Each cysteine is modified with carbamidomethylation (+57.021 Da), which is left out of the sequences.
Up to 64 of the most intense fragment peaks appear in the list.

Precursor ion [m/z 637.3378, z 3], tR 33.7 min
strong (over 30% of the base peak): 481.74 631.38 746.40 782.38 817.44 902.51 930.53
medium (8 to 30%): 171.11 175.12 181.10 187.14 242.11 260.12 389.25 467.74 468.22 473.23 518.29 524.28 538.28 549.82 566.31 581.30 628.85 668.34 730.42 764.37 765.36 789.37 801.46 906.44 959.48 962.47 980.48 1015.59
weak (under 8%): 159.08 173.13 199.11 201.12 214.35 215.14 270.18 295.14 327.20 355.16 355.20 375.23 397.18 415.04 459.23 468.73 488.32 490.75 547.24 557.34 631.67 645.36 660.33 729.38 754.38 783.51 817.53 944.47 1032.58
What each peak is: 159.08 b2 | 171.11 internal PT-28 | 173.13 internal IS-28 | 175.12 y1 | 181.10 internal PT-18 | 187.14 internal TL-28 | 199.11 internal PT | 201.12 internal IS | 215.14 internal TL | 242.11 b3-18 | 260.12 b3 | 389.25 y2 | 397.18 b4 | 468.22 b5 | 481.74 b10-18(2+) | 490.75 b10(2+) | 518.29 y3 | 538.28 b11-18(2+) | 581.30 b6 | 631.38 y4 | 668.34 b7 | 729.38 y5-17 | 746.40 y5 | 754.38 a8 | 764.37 b8-18 | 782.38 b8 | 817.44 y6 | 930.53 y7 | 962.47 b10-18 | 980.48 b10
Potential peptides:
* ASTHAISNPTLADIEK(+86.04)R | 0.90
Mods: hydroxyisobutyrylation on K16
Elemental formula: C81H136N24O29
Precursor mass error: +0.6 ppm
Observed mass: 1908.992 Da
Order taken from the database: A1-S2, P9-T10

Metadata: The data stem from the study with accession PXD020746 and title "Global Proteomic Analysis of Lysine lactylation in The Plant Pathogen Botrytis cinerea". Recorded for this sample: organism: Botrytis cinerea; strain: B05.10; material: mycelium; genotype: wild type; medium: YEPD; extract: anti-lactyllysine enriched tryptic peptides. Peptides were produced with trypsin as the protease. Fragmentation: HCD; instrument: Q Exactive HF.